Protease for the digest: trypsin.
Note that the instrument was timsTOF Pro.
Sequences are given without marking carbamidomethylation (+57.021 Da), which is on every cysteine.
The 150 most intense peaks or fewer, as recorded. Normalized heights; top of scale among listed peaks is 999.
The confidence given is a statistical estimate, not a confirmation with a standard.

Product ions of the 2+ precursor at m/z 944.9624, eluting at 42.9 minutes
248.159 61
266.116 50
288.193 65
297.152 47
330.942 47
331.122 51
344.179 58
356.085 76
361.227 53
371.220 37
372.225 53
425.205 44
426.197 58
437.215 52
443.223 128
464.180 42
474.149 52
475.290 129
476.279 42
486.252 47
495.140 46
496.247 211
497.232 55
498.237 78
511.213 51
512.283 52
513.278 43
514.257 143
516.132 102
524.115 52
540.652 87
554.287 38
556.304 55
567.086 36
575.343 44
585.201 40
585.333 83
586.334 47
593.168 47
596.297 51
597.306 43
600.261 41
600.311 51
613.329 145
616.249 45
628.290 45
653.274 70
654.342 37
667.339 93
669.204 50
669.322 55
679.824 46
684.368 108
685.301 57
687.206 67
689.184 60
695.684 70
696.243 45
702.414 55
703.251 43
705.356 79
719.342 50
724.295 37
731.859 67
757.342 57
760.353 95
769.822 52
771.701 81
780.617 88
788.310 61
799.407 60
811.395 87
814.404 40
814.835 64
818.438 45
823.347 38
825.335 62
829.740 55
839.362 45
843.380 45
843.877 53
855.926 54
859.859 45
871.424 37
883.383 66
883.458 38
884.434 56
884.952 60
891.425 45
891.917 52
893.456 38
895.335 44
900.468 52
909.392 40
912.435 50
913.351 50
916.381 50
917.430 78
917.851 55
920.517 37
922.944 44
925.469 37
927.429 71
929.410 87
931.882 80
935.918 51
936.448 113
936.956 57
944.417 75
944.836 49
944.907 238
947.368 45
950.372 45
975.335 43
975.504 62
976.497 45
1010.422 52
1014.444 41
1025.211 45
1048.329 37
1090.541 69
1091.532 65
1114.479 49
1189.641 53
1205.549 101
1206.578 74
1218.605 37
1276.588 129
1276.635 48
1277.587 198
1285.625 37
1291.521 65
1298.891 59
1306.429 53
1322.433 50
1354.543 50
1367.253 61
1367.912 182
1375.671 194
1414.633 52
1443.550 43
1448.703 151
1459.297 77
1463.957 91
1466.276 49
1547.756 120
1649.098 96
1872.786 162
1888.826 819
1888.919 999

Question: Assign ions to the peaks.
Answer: 248.159 [y2] | 425.205 [b4-H2O] | 426.197 [b4-NH3] | 443.223 [b4] | 475.290 [y4] | 496.247 [b5-H2O] | 497.232 [b5-NH3] | 514.257 [b5] | 585.333 [a6] | 586.334 [a6 13C] | 596.297 [b6-NH3] | 613.329 [b6] | 667.339 [b7-NH3] | 679.824 [y13-NH3++] | 684.368 [b7] | 702.414 [y6] | 799.407 [b8] | 900.468 [y8-H2O] | 936.448 [p-NH3++] | 936.956 [p-NH3++ 13C] | 975.504 [y9] | 1090.541 [y10] | 1205.549 [y11] | 1276.588 [y12] | 1277.587 [y12 13C] | 1375.671 [y13] | 1414.633 [b14] | 1547.756 [y15] | 1888.919 [p]

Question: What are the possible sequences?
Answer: NQVTAVADDGSEQVINTK (0.98)

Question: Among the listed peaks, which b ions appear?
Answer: b4, b5, b6, b7, b8 and b14.

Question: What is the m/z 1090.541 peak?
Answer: m/z 1090.541 corresponds to y10, i.e. the last 10 residues (DGSEQVINTK), charge 1+.